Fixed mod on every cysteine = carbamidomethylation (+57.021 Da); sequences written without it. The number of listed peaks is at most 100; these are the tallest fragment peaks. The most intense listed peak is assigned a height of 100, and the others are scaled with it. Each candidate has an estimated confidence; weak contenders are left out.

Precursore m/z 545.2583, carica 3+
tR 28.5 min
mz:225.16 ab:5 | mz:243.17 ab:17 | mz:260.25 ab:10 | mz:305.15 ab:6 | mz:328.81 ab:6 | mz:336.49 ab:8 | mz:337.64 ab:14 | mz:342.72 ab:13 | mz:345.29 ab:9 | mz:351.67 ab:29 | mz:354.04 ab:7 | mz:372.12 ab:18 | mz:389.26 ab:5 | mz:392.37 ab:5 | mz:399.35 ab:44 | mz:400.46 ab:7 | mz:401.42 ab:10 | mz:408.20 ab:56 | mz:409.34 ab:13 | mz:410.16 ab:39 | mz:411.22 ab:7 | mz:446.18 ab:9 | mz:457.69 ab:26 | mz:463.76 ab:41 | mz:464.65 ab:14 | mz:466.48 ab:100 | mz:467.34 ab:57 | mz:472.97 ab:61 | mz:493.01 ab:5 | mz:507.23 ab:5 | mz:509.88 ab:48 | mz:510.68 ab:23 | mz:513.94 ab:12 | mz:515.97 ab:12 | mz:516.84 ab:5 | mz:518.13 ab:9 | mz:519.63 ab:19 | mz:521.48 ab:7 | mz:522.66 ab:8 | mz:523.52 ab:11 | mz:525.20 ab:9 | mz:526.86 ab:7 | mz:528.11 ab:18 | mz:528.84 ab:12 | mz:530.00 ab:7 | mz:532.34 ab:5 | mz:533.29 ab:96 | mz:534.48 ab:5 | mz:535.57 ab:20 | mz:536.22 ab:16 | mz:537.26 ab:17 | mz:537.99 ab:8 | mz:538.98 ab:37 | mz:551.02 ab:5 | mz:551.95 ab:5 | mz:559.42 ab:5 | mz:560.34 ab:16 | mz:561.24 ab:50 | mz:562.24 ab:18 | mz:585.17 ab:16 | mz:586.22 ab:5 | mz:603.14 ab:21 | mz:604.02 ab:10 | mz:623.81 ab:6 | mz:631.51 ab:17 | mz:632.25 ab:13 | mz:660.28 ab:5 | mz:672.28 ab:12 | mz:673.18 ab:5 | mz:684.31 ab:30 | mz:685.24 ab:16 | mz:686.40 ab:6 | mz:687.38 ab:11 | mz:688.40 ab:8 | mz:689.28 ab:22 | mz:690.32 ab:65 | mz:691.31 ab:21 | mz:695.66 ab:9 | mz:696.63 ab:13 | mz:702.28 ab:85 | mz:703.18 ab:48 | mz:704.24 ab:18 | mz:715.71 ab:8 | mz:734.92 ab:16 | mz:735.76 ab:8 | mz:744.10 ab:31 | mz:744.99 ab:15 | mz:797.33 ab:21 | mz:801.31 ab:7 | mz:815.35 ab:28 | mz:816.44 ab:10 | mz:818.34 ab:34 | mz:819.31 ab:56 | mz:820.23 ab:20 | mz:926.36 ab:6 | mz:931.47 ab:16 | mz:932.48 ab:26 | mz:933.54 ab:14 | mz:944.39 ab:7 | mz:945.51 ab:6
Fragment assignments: 260.25 is y2; 389.26 is y3; 446.18 is y4; 561.24 is y5; 690.32 is y6; 819.31 is y7; 410.16 is y7++; 932.48 is y8; 466.48 is y8++; 551.95 is y10++; 632.25 is y11++; 372.12 is b3; 603.14 is b5; 702.28 is b6; 815.35 is b7; 408.20 is b7++; 944.39 is b8; 472.97 is b8++; 537.26 is b9++; 672.28 is y6-H2O; 801.31 is y7-H2O; 225.16 is b2-H2O; 585.17 is b5-H2O; 684.31 is b6-H2O; 797.33 is b7-H2O; 399.35 is b7-H2O++; 926.36 is b8-H2O; 463.76 is b8-H2O++; 243.17 is b2 or y2-NH3; 744.10 is b13++ or y13-H2O++; 562.24 is y5 M+1; 586.22 is b5-H2O M+1; 604.02 is b5 M+1; 673.18 is y6-H2O M+1; 685.24 is b6-H2O M+1; 691.31 is y6 M+1; 703.18 is b6 M+1; 816.44 is b7 M+1; 820.23 is y7 M+1; 933.54 is y8 M+1
First choice: EIECAVLEEN[Deamidated]GEIK (0.98)
Modified residues: deamidation on N10
Chemical formula: C68H112N16O28S
Monoisotopic mass: 1632.7553 Da
Matched intensity: 55%
Bonds covered: 10 of 13
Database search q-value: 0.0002
Protein match: D-alanine--D-alanine ligase (ddl, A0A6N2Z8H5)
Residues: 379-392
Measured neutral mass: 1632.753 Da
Stretches of unproven order: E1-E3, I13-K14

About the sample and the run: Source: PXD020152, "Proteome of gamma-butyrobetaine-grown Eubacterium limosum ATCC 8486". The specimen is from Eubacterium limosum. Proteome of Eubacterium limosum grown on gamma-butyrobetaine to identify enzymes for its demethylation. Four biological replicate cultures were analyzed; comparison to lactate-grown cells comes from earlier datasets. The sample: strain: ATCC 8486; genome: CP019962.1; material: cells; treatment: gamma-butyrobetaine as growth substrate; dose: 50 mM; medium: defined anaerobic low salt medium. Proteolysis: trypsin. Spectra from Orbitrap Fusion. Fragment tolerance: 0.5 m/z.